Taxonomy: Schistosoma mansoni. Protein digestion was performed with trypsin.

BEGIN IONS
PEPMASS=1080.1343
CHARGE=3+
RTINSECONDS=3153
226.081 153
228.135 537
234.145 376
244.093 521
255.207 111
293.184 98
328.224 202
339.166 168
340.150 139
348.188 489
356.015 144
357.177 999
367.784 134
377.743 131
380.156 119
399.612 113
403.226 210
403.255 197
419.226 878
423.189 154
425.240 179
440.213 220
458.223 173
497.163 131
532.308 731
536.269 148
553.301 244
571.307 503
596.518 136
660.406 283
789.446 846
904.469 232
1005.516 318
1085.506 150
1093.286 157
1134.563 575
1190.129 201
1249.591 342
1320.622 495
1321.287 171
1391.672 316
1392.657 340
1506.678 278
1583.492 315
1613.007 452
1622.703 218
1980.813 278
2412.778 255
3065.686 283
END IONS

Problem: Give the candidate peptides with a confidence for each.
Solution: TLLNELGTDADDDDEDDAADETDEKLANSK (confidence 99%)

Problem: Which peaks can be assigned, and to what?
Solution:
ion	m/z
int(NE-H2O)	226.081
int(LN)	228.135
y2	234.145
int(NE)	244.093
b3	328.224
int(LNE-H2O)	339.166
y3	348.188
int(LNE)	357.177
y4	419.226
b4-NH3	425.240
y5	532.308
b5-H2O	553.301
b5	571.307
y6	660.406
y7	789.446
y8	904.469
y9	1005.516
y10	1134.563
y11	1249.591
y12	1320.622
y13	1391.672
y14	1506.678
y18	1980.813

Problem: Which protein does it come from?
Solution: DNA-directed RNA polymerases I, II, and III subunit RPABC3 (G4V892), residues 62 to 91.

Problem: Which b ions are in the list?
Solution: b3 and b5.

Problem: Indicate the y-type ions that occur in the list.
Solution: y2, y3, y4, y5, y6, y7, y8, y9, y10, y11, y12, y13, y14 and y18.